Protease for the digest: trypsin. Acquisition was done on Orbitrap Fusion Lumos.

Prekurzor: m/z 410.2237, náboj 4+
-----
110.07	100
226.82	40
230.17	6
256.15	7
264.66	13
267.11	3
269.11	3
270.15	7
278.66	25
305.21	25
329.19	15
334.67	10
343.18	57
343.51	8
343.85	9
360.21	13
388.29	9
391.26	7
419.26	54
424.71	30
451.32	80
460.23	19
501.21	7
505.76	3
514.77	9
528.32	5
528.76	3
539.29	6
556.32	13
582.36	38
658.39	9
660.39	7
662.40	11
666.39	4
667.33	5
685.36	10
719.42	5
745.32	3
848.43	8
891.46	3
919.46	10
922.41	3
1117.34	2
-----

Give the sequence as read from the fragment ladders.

Converting the precursor at m/z 410.2237 (4+) to neutral mass gives 1636.866 Da.

Stepping through the y ions from the C-terminus, beginning from water plus a proton (19.018):
y1 451.32: +432.30 = K(+304.21)
y2 582.36: +131.04 = M
y3 719.42: +137.06 = H
Delta (MH+ - last y): 918.45 = a gap that this step does not resolve

b ladder (N-terminus first), start = proton (1.007):
b1 419.26: +418.25 = N with the terminal +304.21
b2 556.32: +137.06 = H
b3 685.36: +129.04 = E
b4 848.43: +163.07 = Y
b5 919.46: +71.03 = A
(MH+ - H2O) less the final b ion: 700.40 = a gap that this step does not resolve

With a calculated mass of 1636.864 Da, [TMTpro]-NHEYAHMK[TMTpro] is the matched peptide.

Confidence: confident, 99%
Ion assignments: 110.07 -> immonium H; 267.11 -> int HE; 269.11 -> int HM; 270.15 -> b2-NH3²⁺; 278.66 -> b2²⁺; 305.21 -> cleaved tag; 334.67 -> b3-NH3²⁺; 343.18 -> b3²⁺; 360.21 -> y3²⁺; 391.26 -> a1; 419.26 -> b1; 424.71 -> b4²⁺; 451.32 -> y1; 460.23 -> b5²⁺; 501.21 -> int HEYA; 528.32 -> a2; 528.76 -> b6²⁺; 539.29 -> b2-NH3; 556.32 -> b2; 582.36 -> y2; 685.36 -> b3; 719.42 -> y3; 848.43 -> b4; 891.46 -> a5; 919.46 -> b5